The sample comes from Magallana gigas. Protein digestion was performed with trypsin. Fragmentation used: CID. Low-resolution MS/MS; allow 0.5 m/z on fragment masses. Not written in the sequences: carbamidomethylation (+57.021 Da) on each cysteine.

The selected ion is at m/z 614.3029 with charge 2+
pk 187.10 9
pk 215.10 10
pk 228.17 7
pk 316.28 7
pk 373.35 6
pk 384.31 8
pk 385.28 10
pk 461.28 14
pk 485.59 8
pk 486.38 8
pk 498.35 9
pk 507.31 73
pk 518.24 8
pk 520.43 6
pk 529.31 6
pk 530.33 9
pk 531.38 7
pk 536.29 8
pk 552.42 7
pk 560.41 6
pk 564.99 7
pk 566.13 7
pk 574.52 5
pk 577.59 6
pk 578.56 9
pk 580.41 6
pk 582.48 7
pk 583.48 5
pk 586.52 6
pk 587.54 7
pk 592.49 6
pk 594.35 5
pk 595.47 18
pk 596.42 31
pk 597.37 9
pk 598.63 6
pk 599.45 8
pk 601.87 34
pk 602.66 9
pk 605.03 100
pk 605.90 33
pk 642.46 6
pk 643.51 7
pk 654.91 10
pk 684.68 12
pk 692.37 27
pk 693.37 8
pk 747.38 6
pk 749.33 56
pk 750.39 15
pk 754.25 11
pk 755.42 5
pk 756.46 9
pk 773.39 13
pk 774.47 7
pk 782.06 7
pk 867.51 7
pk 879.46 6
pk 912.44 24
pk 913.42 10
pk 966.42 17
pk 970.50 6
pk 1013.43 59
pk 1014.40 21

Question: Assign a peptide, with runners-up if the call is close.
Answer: TITYGPYEQR
Posterior probability: 0.99
Competing matches: n/a

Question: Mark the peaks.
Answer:
a(2)	187.10
b(2)	215.10
b(3)	316.28
b(4)-H2O	461.28
y(8)-H2O^2	498.35
y(8)^2	507.31
b(5)-H2O	518.24
b(5)	536.29
y(4)	595.47
p-H2O^2	605.03
y(5)	692.37
y(5) 13C	693.37
y(6)	749.33
y(6) 13C	750.39
y(7)	912.44
y(7) 13C	913.42
y(8)	1013.43
y(8) 13C	1014.40

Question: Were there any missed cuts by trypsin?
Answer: No site was missed.

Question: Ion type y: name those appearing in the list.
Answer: y4, y5, y6, y7 and y8.

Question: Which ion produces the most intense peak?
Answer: Identity of m/z 605.03: p-H2O^2 - the whole peptide after loss of water.